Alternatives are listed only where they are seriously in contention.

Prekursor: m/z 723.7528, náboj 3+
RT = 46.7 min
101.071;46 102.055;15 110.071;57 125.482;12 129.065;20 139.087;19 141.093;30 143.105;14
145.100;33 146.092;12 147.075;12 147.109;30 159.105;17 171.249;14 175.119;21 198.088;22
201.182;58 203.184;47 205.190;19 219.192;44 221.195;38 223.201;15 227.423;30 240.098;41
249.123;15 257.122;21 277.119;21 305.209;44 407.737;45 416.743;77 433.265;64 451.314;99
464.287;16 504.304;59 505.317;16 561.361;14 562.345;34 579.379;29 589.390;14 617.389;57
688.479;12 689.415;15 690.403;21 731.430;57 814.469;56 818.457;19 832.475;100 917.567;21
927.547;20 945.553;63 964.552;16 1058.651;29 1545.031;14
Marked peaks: b5 at 832.475, y1 at 451.314, b1 at 433.265, b6 at 945.553, b2 at 504.304, b4 at 731.430, b3 at 617.389, b5-H2O at 814.469, Imm-Q at 101.071, whole tag at 305.209, y2-NH3 at 562.345, y2 at 579.379, b7 at 1058.651, a6 at 917.567, y3-NH3 at 690.403, int. QQ at 257.122, b6-H2O at 927.547, y4-NH3 at 818.457, y5 at 964.552, y3-H2O at 689.415, Imm-E at 102.055, y2-H2O at 561.361, a3 at 589.390
Best hit: (+304.21)-QALNTLLFEQQQK(+304.21)
Confidence in the match: almost certain
Runners-up: none found
Mods: an iTRAQ 8-plex tag on the N-terminus and an iTRAQ 8-plex tag on K13 | Formula: C83[13C]14H161N25[15N]2O28 | Precursor error: -2.3 ppm | Matched intensity: 53% | Backbone bonds with an ion: 10 of 12 | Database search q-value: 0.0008 | Neutral mass: 2168.237 Da | Order taken from the database: E9-Q11

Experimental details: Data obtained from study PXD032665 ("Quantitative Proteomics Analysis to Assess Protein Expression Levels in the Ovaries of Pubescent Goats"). Species: Capra hircus. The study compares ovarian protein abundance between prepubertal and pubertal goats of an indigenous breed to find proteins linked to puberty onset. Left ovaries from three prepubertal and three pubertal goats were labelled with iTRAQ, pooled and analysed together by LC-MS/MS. Experimental condition: strain: Anhui white goat; material: ovary; itraq mix: prepubertal and pubertal ovaries. The protein sample was treated with trypsin for digestion. Data were collected on Q Exactive HF.